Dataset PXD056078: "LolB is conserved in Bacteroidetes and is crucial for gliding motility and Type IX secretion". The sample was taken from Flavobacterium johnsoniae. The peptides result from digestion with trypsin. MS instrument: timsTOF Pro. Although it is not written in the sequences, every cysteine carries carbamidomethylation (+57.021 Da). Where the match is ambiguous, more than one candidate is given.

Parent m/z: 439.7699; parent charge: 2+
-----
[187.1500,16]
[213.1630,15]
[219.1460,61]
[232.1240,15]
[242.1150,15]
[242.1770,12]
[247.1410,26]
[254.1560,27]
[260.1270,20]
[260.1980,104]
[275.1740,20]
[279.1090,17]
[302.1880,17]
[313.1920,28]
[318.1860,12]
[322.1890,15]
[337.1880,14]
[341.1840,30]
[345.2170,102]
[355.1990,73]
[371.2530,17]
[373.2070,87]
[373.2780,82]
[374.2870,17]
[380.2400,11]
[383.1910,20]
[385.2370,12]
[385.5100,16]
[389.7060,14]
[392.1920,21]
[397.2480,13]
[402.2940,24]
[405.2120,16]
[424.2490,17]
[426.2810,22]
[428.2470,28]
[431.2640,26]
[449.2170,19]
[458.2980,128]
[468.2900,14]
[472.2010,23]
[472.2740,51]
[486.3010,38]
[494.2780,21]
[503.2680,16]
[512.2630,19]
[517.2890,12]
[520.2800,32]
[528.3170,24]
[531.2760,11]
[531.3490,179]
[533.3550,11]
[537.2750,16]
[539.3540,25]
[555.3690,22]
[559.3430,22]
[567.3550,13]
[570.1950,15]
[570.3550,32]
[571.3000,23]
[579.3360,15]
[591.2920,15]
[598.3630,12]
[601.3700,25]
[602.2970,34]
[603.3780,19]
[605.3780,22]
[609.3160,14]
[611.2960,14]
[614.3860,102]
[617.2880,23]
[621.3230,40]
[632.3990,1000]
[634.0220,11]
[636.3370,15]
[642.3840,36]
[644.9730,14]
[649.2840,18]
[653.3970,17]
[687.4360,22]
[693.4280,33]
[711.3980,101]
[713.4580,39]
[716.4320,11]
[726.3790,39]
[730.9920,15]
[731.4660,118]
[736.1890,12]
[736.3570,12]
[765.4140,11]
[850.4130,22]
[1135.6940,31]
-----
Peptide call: FVTGTILK
Match confidence: 0.99
Could also be: -
Mods: none
Elemental formula: C42H71N9O11
Precursor mass error: -2.3 ppm
Bonds covered: 6 of 7
Precursor neutral mass: 877.525 Da
Residues the ladder does not order: L7-K8
Annotation: 219.1460 is a(2) | 247.1410 is b(2) | 260.1980 is y(2) | 373.2070 is internal TGTI | 373.2780 is y(3) | 405.2120 is b(4) | 431.2640 is p-NH3^2 | 531.3490 is y(5) | 614.3860 is y(6)-H2O | 632.3990 is y(6) | 713.4580 is y(7)-H2O | 731.4660 is y(7)